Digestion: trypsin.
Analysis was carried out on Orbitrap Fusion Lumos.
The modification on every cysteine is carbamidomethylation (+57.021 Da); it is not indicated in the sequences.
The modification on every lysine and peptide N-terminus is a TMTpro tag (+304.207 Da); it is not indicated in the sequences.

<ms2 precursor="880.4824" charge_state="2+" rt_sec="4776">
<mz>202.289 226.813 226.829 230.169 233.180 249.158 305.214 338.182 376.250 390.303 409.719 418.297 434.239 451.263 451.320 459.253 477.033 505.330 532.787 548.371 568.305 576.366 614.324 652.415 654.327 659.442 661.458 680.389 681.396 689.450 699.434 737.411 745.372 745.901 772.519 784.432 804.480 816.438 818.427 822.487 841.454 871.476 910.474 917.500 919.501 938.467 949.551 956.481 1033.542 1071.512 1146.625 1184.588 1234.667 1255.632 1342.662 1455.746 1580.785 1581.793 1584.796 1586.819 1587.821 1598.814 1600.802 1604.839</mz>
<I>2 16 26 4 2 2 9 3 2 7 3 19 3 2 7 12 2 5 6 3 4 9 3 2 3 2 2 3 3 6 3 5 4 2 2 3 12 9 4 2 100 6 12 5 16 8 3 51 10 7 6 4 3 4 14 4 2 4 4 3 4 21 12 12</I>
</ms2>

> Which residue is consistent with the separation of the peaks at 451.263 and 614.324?
A gap of 163.061 fits tyrosine (Y), residue mass 163.063.

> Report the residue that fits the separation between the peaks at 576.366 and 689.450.
Taking the difference yields 113.084, in agreement with leucine or isoleucine (L/I), residue mass 113.084.

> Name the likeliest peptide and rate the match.
LSALDN[Deamidated]GGIYLYR (confident)

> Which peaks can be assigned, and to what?
338.182  y(2) +YR
451.263  y(3) +L
614.324  y(4) +Y
784.432  y(6) +GI
841.454  y(7) +G
956.481  y(8) +N[Deamidated]
1071.512  y(9) +D
1184.588  y(10) +L
1255.632  y(11) +A
1342.662  y(12) +S
418.297  b(1) +L
505.330  b(2) +S
576.366  b(3) +A
689.450  b(4) +L
804.480  b(5) +D
919.501  b(6) +N[Deamidated]
1033.542  b(8) +GG
1146.625  b(9) +I
434.239  y(3)-NH3
390.303  a(1)
548.371  a(3)
661.458  a(4)
871.476  precursor-H2O^2
305.214  tag ion

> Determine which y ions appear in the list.
y2, y3, y4, y6, y7, y8, y9, y10, y11 and y12.